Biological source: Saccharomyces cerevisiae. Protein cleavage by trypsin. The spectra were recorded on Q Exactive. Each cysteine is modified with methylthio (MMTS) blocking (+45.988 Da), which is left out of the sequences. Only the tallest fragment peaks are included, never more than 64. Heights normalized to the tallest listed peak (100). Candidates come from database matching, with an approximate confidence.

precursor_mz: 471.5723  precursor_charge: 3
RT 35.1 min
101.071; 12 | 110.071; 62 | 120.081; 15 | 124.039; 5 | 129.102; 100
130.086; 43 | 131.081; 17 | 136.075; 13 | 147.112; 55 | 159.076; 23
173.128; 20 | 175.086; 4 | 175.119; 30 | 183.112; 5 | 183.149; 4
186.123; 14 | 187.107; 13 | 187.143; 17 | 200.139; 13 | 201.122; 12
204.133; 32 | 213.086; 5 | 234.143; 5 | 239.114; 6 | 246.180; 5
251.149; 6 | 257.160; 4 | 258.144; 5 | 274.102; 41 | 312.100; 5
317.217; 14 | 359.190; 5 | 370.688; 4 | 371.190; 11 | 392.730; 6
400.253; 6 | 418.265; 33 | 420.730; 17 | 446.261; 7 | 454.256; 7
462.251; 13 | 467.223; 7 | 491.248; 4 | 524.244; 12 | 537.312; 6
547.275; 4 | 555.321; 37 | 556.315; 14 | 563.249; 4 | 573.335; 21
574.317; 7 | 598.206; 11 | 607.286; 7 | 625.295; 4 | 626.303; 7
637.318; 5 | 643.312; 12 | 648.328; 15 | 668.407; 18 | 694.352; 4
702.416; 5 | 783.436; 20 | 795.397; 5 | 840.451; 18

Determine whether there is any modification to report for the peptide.
No modification to report.

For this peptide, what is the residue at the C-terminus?
K, lysine.

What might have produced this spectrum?
1) HSEDELKQEAVK [near certain]

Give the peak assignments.
129.102	y1-H2O
110.071	imm H
147.112	y1
130.086	y1-NH3
556.315	y5-H2O
317.217	y3
101.071	imm Q
598.206	b5
446.261	y4
574.317	y5
246.180	y2
702.416	y6
625.295	b11-NH3 2+

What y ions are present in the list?
y1, y2, y3, y4, y5 and y6.